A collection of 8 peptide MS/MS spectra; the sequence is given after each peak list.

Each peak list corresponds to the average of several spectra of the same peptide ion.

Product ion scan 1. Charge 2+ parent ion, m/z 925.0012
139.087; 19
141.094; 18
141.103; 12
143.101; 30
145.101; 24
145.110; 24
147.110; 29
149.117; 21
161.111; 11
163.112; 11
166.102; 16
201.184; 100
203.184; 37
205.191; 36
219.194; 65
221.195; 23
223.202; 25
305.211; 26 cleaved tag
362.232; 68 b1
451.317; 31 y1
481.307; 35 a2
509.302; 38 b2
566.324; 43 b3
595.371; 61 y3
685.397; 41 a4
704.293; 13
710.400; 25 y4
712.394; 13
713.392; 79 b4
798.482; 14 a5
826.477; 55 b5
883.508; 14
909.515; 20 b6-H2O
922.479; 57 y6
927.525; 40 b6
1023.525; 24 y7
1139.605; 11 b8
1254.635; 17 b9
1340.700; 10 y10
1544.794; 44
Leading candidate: (itraq8)-GFGFITPDDGSK(itraq8), 0.99
Explained intensity: 54%
Cleavages seen: 9 of 11
Residues whose order the peaks leave open: P7-D8, G10-S11

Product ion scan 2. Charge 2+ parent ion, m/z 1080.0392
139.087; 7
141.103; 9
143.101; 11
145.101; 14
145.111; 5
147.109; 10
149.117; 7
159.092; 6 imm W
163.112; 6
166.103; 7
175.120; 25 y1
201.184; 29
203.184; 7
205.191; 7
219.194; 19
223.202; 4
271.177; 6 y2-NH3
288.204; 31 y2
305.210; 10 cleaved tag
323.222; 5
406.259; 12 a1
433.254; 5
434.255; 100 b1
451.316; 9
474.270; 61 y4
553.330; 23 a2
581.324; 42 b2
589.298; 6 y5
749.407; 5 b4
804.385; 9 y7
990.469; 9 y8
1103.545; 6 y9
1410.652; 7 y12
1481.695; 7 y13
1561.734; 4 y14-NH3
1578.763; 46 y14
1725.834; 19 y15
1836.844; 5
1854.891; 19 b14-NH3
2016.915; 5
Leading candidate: (itraq8)-EFPAGSYLWSQDGEIR, 0.99
Explained intensity: 73%
Cleavages seen: 11 of 15
From protein: Asparagine synthetase B [glutamine-hydrolyzing] (asnB, P22106)
Location: 174-189
Residues whose order the peaks leave open: G5-Y7, S10-Q11, G13-E14

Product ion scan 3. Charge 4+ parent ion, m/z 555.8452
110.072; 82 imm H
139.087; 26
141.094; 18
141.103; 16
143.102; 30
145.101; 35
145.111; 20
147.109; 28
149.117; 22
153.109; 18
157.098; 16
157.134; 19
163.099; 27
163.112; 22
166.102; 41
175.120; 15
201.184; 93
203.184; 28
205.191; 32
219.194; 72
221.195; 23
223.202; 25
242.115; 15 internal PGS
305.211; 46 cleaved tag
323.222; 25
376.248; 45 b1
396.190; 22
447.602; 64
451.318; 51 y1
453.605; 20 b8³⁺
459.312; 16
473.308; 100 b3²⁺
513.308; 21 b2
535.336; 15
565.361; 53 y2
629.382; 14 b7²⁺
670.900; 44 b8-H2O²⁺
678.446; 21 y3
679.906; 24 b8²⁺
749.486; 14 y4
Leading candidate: (itraq8)-AHK(itraq8)PGSATIALNK(itraq8), 0.99
Explained intensity: 42%
Cleavages seen: 9 of 12
From protein: SsrA-binding protein (smpB, P0A832)
Location: 6-18
Residues whose order the peaks leave open: P4-A7

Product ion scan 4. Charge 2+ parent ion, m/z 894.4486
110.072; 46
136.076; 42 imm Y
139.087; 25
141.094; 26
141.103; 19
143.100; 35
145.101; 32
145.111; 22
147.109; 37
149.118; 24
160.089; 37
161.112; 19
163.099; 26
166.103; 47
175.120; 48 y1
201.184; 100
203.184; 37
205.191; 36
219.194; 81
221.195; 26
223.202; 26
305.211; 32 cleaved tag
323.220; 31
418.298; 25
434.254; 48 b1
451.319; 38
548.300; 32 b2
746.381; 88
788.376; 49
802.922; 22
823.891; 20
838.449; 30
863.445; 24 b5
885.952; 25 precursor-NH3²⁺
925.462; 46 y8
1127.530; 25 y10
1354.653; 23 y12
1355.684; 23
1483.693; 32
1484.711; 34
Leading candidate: (itraq8)-ENISDAMTGLYNR, 0.90
Explained intensity: 24%
Cleavages seen: 5 of 12
From protein: Probable diguanylate cyclase DgcJ (dgcJ, P76237)
Location: 343-355
Residues whose order the peaks leave open: S4-D5, A6-N12

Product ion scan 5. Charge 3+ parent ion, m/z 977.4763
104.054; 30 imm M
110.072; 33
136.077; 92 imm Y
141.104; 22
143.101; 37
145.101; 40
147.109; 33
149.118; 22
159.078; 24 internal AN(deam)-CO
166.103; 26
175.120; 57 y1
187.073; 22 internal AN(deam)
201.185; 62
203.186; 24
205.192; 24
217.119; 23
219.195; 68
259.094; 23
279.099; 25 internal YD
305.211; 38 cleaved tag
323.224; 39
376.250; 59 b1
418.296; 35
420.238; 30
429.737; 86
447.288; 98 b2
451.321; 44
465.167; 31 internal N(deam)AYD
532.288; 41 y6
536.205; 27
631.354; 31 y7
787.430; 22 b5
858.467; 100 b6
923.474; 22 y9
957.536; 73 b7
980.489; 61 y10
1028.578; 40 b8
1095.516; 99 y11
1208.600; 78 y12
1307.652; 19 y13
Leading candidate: (itraq8)-AAPENAVAN(deam)AYDMVIN(deam)GYEVGGGSVR, 0.99
Explained intensity: 60%
Cleavages seen: 14 of 25
From protein: Aspartate--tRNA ligase (aspS, P21889)
Location: 464-489
Residues whose order the peaks leave open: P3-N5, N9-M13, Y18-E19, G21-V25

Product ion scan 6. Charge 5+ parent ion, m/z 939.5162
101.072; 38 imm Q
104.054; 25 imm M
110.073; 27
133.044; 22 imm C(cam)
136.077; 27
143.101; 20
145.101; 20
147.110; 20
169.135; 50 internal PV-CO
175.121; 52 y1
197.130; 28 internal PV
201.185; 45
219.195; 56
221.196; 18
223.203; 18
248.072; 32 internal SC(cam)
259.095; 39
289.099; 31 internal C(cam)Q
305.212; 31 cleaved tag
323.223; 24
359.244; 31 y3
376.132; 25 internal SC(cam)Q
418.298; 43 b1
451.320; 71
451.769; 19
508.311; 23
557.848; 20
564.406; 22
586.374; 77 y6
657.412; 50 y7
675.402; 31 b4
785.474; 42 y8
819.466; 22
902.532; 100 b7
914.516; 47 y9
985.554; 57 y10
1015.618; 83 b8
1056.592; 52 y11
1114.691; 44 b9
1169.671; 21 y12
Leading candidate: (itraq8)-IAAN(deam)GGLIVSC(cam)QPVPDSPLDK(itraq8)PEIVAAMALAAEQAGAVAIR, 0.90
Explained intensity: 67%
Cleavages seen: 14 of 40
From protein: Putative N-acetylmannosamine-6-phosphate 2-epimerase (nanE, P0A761)
Location: 11-51
Residues whose order the peaks leave open: A2-N4, G5-L7, S10-A29, G36-V38, A39-I40

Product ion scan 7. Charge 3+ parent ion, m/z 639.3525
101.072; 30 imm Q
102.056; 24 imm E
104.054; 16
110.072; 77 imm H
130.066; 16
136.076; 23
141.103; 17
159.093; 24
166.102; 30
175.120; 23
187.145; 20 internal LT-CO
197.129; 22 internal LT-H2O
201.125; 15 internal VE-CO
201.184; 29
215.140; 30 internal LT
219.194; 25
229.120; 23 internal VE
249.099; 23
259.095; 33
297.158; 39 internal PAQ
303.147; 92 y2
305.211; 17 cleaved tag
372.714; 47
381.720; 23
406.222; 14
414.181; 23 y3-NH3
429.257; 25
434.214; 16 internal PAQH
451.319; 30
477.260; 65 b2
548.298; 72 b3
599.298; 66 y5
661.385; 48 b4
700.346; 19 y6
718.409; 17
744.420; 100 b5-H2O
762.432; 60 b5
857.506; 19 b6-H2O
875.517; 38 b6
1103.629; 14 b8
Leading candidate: (itraq8)-GDALTLVELTPAQHF, 0.99
Explained intensity: 69%
Cleavages seen: 9 of 14
From protein: DNA topoisomerase 1 (topA, P06612)
Location: 456-470
Residues whose order the peaks leave open: G1-D2, V7-E8, P11-Q13, H14-F15

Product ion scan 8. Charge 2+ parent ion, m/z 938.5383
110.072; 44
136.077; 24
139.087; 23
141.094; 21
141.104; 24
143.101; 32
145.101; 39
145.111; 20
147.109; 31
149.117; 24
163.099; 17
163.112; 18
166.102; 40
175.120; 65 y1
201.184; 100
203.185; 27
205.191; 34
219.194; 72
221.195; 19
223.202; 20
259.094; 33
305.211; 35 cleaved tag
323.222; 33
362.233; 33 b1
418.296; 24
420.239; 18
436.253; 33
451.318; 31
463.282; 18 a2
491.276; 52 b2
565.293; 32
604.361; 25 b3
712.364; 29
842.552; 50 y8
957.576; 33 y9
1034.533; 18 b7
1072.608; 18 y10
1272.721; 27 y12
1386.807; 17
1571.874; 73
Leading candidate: (itraq8)-GELTVDDSAIIGIIR, 0.99
Explained intensity: 28%
Cleavages seen: 7 of 14
From protein: Lon protease (lon, P0A9M0)
Location: 519-533
Residues whose order the peaks leave open: T4-V5, S8-I14

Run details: Species: Escherichia coli. MS2 fragmentation method: HCD.